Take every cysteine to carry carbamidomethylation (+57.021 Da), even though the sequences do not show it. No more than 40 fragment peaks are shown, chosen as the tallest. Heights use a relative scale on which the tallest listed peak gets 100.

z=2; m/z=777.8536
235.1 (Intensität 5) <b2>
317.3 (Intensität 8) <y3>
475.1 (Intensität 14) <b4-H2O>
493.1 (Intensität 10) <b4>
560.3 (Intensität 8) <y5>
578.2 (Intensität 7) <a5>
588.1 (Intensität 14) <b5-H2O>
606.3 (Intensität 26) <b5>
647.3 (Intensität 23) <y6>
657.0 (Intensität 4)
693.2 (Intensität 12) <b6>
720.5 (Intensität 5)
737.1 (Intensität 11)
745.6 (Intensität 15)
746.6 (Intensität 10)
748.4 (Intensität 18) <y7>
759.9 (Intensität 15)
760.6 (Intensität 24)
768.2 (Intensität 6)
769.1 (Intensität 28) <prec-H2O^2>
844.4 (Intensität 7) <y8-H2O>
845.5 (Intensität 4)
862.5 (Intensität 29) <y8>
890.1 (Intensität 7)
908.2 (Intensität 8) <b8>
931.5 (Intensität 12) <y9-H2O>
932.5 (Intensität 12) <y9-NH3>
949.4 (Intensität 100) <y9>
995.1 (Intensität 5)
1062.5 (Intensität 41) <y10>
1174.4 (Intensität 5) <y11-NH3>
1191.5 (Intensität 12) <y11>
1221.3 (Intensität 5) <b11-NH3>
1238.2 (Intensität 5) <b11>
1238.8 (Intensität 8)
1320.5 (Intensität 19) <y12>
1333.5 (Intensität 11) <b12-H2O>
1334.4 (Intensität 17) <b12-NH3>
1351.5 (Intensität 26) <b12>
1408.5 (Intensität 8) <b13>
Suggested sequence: SM[+15.9949]EEISNTSNEIGK
Estimated confidence: almost certain
Mods: oxidation on M2
Elemental formula: C61H103N17O28S
Theoretical neutral mass: 1553.6879 Da
From protein: Methyl-accepting chemotaxis protein I (tsr, A0A136WDW7)
Protein positions: 412-425
Organism: Anaerotignum neopropionicum
Observed mass: 1553.693 Da
Specificity: one end was not made by the enzyme

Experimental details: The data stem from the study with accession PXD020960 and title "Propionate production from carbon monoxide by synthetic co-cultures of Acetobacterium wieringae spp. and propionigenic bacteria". Species listed for the study: Acetobacterium wieringae and Anaerotignum neopropionicum DSM 3847. Experimental condition: strain: Acetobacterium wieringae strain JM + Anaerotignum neopropionicum DSM 3847; material: cell pellet; treatment: carbon monoxide with 20 mM acetate; medium: basal medium with 1 mM formate, 0.1 g/L yeast extract, 20 mM acetate, CO/N2/CO2 (50:30:20) headspace; time: day 15; extract: SDS lysate, in-gel trypsin digest; fraction: gel slice 1. Digestion enzyme: trypsin. Mass spectrometer: LTQ Orbitrap. Fragmentation method: CID. Low-resolution MS/MS; allow 0.5 m/z on fragment masses.